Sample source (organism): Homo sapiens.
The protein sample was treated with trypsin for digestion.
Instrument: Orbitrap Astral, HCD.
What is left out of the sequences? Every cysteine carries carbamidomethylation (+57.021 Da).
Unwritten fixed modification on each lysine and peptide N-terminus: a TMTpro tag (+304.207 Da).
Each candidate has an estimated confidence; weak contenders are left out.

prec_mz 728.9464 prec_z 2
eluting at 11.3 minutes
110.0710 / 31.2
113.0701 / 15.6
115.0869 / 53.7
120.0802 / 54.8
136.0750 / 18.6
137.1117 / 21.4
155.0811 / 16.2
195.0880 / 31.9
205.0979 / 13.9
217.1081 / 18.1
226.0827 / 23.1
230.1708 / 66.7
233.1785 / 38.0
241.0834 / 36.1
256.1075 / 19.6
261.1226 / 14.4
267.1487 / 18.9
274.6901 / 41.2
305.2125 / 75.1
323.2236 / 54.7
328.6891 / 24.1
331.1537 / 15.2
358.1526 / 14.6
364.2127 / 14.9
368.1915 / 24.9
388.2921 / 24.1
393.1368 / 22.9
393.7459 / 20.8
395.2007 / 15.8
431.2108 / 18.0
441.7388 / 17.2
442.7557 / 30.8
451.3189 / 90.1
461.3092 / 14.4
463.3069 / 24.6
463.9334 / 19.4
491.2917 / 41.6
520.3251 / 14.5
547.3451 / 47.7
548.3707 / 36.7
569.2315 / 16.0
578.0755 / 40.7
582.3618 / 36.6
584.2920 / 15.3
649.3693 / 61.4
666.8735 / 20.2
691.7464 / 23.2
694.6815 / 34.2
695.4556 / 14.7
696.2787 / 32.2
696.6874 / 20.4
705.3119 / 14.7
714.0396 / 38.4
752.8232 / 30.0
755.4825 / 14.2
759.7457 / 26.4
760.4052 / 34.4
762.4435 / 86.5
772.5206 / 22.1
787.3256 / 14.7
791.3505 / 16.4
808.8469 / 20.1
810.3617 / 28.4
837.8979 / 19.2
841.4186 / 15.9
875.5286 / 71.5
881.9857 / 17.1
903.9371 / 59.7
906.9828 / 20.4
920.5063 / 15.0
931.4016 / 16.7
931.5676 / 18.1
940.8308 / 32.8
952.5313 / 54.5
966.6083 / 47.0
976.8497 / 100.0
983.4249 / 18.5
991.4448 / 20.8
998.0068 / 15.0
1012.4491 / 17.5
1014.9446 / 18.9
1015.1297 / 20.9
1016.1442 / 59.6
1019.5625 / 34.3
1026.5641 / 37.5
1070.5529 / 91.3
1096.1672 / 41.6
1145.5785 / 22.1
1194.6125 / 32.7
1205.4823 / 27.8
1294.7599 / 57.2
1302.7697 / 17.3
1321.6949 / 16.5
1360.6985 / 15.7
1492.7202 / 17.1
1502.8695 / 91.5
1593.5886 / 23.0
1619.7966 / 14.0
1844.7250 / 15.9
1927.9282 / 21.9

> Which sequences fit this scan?
WGTLLMK, probability 98%

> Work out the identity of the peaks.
[(305.21, "tag ion"), (451.32, "y1"), (463.31, "a1"), (491.29, "b1"), (520.33, "a2"), (582.36, "y2"), (649.37, "b3"), (695.46, "y3"), (762.44, "b4"), (875.53, "b5"), (966.61, "y6")]

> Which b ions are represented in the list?
b1, b3, b4 and b5.